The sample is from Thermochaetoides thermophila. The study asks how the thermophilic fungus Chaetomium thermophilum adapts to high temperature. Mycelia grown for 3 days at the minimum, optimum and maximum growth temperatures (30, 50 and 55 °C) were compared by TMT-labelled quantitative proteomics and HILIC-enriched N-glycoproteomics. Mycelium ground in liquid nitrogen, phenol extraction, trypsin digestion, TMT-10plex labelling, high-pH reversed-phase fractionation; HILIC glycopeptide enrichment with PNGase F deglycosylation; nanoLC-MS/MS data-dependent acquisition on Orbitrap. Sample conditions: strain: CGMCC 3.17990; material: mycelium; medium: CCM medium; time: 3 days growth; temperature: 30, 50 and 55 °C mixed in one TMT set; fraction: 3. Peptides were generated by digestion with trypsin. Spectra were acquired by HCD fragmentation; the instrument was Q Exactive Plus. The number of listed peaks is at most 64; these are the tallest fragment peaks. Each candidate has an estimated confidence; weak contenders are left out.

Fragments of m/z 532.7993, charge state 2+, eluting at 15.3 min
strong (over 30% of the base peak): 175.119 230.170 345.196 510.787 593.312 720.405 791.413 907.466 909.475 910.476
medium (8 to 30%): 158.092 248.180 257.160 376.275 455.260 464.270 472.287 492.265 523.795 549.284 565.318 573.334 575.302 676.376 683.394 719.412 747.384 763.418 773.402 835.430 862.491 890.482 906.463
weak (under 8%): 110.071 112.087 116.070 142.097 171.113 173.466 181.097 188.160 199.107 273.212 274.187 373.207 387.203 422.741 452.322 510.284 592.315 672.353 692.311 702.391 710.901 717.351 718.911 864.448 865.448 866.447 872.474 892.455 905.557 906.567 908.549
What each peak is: y(1) (175.119) | y(2) (274.187) | y(4) (472.287) | y(5) (573.334) | y(6) (720.405) | b(1) (345.196) | b(2) (492.265) | b(3) (593.312) | b(5) (791.413) | b(6) (890.482) | y(1)-NH3 (158.092) | y(2)-NH3 (257.160) | y(4)-NH3 (455.260) | y(6)-H2O (702.391) | b(3)-H2O (575.302) | b(4)-H2O (672.353) | b(5)-H2O (773.402) | b(6)-H2O (872.474) | a(2) (464.270) | a(3) (565.318) | a(5) (763.418) | a(6) (862.491) | parent-H2O++ (523.795) | internal TP-CO (171.113) | internal TP-H2O (181.097) | internal TP (199.107) | imm. R-NH3 (112.087) | whole tag (230.170)
Possible identities:
#1 [+229.1629]-DFTPTVR: probable, 95%
PTMs: a TMT 6/10/11-plex tag on the N-terminus
Calculated mass: 1063.5865 Da
Precursor error: -2.3 ppm
Explained intensity: 58%
Bond coverage: 5 of 6
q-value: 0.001
Order not fixed by the main ion series: P4-T5